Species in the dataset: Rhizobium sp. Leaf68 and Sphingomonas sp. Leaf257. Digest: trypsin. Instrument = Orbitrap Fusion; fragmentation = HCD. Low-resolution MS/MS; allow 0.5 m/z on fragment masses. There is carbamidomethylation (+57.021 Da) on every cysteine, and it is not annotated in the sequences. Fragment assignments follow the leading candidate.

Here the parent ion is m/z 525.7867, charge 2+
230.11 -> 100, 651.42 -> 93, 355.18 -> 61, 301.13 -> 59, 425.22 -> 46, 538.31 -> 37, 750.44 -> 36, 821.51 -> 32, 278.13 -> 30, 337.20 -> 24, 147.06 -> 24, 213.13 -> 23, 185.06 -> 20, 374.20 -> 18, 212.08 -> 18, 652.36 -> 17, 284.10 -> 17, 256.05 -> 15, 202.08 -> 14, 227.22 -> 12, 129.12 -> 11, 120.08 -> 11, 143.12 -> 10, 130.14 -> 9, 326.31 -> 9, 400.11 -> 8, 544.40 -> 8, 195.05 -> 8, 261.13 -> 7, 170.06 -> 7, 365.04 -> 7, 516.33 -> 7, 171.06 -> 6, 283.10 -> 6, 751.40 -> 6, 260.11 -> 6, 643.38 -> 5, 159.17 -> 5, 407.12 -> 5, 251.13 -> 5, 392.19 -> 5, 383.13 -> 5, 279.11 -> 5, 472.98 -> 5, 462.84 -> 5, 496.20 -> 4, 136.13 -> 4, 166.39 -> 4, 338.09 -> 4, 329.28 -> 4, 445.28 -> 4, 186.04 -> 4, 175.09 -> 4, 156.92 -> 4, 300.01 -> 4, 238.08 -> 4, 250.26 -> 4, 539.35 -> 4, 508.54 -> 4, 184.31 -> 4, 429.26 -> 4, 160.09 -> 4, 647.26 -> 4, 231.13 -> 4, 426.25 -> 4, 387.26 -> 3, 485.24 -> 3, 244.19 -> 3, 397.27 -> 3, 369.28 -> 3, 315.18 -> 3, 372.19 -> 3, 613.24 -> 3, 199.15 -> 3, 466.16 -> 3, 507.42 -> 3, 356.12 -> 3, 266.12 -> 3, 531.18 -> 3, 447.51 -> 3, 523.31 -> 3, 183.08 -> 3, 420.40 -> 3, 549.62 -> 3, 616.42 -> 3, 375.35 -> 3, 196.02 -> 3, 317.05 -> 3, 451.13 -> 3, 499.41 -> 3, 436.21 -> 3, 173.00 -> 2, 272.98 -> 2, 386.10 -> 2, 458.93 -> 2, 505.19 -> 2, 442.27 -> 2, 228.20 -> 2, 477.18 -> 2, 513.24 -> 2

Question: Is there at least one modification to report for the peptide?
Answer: No, nothing to report.

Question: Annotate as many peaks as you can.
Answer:
120.08 → F immonium
129.12 → y1-18
147.06 → y1
202.08 → a2
212.08 → b2-18
213.13 → b2-17
230.11 → b2
260.11 → y2-18
278.13 → y2
283.10 → b3-18
284.10 → b3-17
301.13 → b3
326.31 → y5(2+)
383.13 → b4-17
400.11 → b4
425.22 → y3
426.25 → y3+i
496.20 → b5-17
513.24 → b5
538.31 → y4
539.35 → y4+i
651.42 → y5
652.36 → y5+i
750.44 → y6
751.40 → y6+i
821.51 → y7

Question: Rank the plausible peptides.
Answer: DNAVLLFMK
Assignment confidence: firm, 99%
Lower-ranked matches: none

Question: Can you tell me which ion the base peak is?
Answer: The signal at m/z 230.11 corresponds to b2, namely the first 2 residues (DN), charge 1+.